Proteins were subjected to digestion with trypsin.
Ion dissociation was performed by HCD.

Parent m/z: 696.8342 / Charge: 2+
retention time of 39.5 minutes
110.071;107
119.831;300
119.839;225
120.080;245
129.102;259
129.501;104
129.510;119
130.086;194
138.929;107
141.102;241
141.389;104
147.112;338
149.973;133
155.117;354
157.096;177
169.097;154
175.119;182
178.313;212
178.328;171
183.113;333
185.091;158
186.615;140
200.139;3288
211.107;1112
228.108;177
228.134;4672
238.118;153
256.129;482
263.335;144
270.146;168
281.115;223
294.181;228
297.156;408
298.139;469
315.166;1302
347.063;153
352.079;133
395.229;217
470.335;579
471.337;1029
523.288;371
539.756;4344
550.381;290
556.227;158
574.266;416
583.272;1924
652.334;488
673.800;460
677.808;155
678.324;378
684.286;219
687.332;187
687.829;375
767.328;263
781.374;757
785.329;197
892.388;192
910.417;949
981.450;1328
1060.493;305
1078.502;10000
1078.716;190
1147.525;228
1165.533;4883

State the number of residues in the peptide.
It has 12 residues.

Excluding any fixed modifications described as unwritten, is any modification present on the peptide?
Yes, the peptide carries deamidation on Q7.

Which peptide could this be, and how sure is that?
{"NLSPAEQ[Deamidated]EQTFK": "confident"}

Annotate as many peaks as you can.
120.080 imm F, 129.102 y1-18, 130.086 y1-17, 141.102 PA-28 internal, 147.112 y1, 157.096 SP-28 internal, 169.097 PA internal, 185.091 SP internal, 200.139 a2, 211.107 b2-17, 228.134 b2, 238.118 SPA-18 internal, 256.129 SPA internal, 294.181 y2, 297.156 b3-18, 298.139 b3-17, 315.166 b3, 395.229 y3, 523.288 y4, 539.756 y9^2, 556.227 PAEQ[Deamidated]E internal, 574.266 y10-18^2, 583.272 y10^2, 652.334 y5, 684.286 PAEQ[Deamidated]EQ internal, 687.829 parent-18^2, 781.374 y6, 910.417 y7, 981.450 y8, 1060.493 y9-18, 1078.502 y9, 1147.525 y10-18, 1165.533 y10

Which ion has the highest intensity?
The ion y9 gives the peak at m/z 1078.502; it corresponds to the last 9 residues (PAEQEQTFK), charge 1+.

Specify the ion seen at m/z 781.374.
Ion y6 is the peak at m/z 781.374: the last 6 residues (QEQTFK), charge 1+.

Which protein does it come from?
Cytochrome c oxidase subunit IV (AAT19DRAFT_13628, A0A2T0AC31, Rhodotorula toruloides), residues 37 to 48 (other genes whose proteins hold it: 3).